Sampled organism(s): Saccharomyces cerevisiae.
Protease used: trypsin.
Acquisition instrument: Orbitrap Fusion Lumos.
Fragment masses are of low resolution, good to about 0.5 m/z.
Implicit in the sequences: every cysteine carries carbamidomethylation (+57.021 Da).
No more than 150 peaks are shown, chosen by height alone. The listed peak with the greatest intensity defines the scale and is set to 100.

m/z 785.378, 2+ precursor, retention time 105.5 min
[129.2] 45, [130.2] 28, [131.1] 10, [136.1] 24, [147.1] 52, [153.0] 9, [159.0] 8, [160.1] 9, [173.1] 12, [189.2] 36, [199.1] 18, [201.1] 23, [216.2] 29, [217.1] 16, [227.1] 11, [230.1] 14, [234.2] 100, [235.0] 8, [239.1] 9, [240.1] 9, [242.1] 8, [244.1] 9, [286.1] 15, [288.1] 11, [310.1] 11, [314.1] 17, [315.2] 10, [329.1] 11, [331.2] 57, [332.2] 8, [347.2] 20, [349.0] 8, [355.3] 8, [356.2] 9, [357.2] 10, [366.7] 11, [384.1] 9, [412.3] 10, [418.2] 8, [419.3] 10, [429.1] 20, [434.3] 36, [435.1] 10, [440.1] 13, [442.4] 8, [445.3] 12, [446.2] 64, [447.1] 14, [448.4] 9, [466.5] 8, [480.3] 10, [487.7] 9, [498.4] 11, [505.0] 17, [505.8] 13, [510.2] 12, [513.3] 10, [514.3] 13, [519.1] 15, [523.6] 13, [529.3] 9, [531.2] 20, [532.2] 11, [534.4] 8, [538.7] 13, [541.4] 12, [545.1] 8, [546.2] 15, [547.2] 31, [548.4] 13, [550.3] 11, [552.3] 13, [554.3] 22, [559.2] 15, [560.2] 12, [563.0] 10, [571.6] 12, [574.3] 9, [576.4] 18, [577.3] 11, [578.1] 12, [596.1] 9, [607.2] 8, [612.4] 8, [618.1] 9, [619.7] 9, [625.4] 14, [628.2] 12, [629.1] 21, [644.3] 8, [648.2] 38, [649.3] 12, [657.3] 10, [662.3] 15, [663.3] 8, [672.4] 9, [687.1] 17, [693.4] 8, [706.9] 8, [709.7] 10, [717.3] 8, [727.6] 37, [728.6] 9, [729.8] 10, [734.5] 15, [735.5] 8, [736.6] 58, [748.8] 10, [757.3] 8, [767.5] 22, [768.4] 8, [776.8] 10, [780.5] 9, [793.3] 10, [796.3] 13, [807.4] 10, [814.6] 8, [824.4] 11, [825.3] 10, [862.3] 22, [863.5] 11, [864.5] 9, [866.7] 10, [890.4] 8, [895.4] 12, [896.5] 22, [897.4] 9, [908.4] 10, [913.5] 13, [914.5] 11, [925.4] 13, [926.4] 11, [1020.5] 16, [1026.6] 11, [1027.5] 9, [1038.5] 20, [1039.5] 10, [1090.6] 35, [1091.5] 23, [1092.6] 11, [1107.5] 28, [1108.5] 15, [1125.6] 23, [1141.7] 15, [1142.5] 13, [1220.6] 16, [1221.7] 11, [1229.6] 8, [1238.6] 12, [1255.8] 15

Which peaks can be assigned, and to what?
147.1: y1
234.2: y2
347.2: y3
434.3: y4
547.2: y5
648.2: y6
913.5: y8
1026.6: y9
1141.7: y10
1255.8: y11
429.1: b3
657.3: b5
129.2: y1-H2O
216.2: y2-H2O
529.3: y5-H2O
331.2: b3-H3PO4
446.2: b4-H3PO4
824.4: b7-H3PO4
925.4: b8-H3PO4
1038.5: b9-H3PO4
1125.6: b10-H3PO4
757.3: a6
1238.6: b11-H3PO4 or y11-NH3
736.6: parent-H3PO4^2
435.1: y4 isotope
447.1: b4-H3PO4 isotope
649.3: y6 isotope
1027.5: y9 isotope
1039.5: b9-H3PO4 isotope
1142.5: y10 isotope

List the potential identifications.
S[Phospho]FNDLQHTLSLSK
Reliability: 99%

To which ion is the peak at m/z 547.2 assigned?
Assignment for m/z 547.2: y5, i.e. the last 5 residues (LSLSK), charge 1+.

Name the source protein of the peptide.
Vacuole transporter chaperone complex subunit 5 (VTC5, P38966), residues 327 to 339.